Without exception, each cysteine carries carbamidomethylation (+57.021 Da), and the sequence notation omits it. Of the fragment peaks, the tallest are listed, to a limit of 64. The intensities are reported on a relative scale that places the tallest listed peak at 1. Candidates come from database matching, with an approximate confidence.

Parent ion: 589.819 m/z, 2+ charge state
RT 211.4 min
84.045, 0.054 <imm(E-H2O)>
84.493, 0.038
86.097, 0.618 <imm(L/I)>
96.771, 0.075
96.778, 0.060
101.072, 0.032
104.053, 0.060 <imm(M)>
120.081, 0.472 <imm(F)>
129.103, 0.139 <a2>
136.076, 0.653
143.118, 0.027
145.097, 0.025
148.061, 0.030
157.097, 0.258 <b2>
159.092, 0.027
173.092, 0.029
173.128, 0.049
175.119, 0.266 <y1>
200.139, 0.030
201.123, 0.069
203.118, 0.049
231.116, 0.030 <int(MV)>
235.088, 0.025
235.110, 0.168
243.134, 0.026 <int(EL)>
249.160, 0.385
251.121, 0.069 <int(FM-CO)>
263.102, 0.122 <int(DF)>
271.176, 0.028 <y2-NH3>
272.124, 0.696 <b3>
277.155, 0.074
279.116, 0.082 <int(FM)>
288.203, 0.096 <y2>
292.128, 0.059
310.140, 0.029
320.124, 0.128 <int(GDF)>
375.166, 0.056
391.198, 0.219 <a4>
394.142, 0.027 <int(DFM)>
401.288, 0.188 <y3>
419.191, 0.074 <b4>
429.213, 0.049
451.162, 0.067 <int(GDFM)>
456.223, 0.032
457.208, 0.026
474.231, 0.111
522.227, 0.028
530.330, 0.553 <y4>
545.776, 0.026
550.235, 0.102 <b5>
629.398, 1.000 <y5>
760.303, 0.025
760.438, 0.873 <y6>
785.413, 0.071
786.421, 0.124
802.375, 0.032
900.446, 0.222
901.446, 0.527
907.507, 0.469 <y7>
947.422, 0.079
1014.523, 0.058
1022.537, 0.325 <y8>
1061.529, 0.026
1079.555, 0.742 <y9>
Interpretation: VGDFMVELLR
Conf.: confident
Elemental formula: C53H87N13O15S
Calculated monoisotopic mass: 1177.6165 Da
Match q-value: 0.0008
Peptide ends: one end was not made by the enzyme
Residues the ladder does not order: none

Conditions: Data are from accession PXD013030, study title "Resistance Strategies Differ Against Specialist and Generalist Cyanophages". Experimental condition: organism: Synechococcus; treatment: cyanophage infection. Protease for the digest: trypsin. The fragmentation method was HCD, and the measurements were made on Q Exactive.